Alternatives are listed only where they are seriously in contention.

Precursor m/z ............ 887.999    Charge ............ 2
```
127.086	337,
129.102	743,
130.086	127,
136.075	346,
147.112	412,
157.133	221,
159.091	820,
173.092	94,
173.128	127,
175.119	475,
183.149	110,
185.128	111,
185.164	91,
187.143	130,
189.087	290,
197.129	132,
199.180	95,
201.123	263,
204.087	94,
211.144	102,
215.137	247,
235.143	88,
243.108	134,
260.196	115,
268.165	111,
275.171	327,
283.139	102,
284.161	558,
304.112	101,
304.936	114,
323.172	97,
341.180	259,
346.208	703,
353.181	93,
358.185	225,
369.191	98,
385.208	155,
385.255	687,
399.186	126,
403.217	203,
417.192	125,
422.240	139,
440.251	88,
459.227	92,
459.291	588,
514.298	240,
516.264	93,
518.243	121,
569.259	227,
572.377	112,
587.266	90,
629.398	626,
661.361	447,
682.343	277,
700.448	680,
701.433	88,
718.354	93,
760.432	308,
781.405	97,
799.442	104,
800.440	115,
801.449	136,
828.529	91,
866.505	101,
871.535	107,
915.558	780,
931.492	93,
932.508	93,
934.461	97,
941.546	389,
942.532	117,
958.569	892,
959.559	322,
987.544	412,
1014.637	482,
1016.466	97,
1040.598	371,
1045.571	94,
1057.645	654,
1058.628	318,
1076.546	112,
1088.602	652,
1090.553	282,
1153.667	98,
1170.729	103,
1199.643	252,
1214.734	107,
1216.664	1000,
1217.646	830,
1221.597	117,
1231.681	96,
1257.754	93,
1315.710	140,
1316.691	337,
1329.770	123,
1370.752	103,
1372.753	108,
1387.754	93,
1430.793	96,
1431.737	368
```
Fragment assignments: y10 958.569, y1-H2O 129.102, y4 346.208, y8 700.448, y11 1057.645, y7 629.398, y5 459.291, b3-H2O 284.161, y1 147.112, y10-NH3 941.546, y11-NH3 1040.598, b13 1316.691, y3 275.171, b2 189.087, y2-NH3 201.123, b4 403.217, b4-H2O 385.208, y1-NH3 130.086, b5 518.243, y6 572.377, y14 1372.753, y9 871.535, y12 1170.729, TDS internal 304.112, b7 718.354, y13 1257.754, b6-H2O 587.266
Proposed sequence: STLTDSLVSK[+43.0058]AGIIAGAK, 90%
Share of listed intensity explained: 37% | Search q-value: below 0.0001 | Protein: Tr-type G domain-containing protein (DPMN_107685, A0A9D4K7C8) | Residues whose order the peaks leave open: S1-T2, L3-T4, G16-A17

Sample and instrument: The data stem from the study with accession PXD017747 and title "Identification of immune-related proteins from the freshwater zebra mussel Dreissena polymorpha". Sample from Dreissena polymorpha. Enzyme: trypsin. Tandem mass spectra were obtained on Q Exactive HF.